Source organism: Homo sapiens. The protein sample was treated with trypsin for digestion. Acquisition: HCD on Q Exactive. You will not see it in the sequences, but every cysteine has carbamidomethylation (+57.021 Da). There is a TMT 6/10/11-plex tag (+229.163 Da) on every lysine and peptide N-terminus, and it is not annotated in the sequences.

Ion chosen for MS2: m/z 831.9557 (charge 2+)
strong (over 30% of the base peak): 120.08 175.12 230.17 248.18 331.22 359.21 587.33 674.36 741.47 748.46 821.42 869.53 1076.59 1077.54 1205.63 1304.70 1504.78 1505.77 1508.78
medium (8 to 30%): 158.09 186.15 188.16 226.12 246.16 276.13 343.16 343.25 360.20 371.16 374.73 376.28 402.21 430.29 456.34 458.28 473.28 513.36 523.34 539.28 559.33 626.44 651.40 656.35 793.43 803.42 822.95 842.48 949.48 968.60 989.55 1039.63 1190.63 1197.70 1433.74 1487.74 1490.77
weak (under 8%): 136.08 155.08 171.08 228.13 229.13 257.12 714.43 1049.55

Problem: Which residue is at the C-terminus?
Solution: Arginine, R.

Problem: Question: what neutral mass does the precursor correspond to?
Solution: 1661.897 Da [(m/z − 1.00728) × 2].

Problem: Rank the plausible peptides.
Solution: EVESFQQLLNAR [99%]

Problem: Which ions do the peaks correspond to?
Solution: 175.12 = y_1 | 246.16 = y_2 | 360.20 = y_3 | 473.28 = y_4 | 714.43 = y_6 | 842.48 = y_7 | 989.55 = y_8 | 1076.59 = y_9 | 1205.63 = y_10 | 1304.70 = y_11 | 359.21 = b_1 | 458.28 = b_2 | 587.33 = b_3 | 674.36 = b_4 | 821.42 = b_5 | 949.48 = b_6 | 1077.54 = b_7 | 1190.63 = b_8 | 158.09 = y_1-NH3 | 229.13 = y_2-NH3 | 656.35 = b_4-H2O | 803.42 = b_5-H2O | 331.22 = a_1 | 430.29 = a_2 | 559.33 = a_3 | 793.43 = a_5 | 1049.55 = a_7 | 822.95 = prec-H2O²⁺ | 228.13 = LN internal | 257.12 = QQ internal | 276.13 = FQ internal | 120.08 = immonium F | 230.17 = whole tag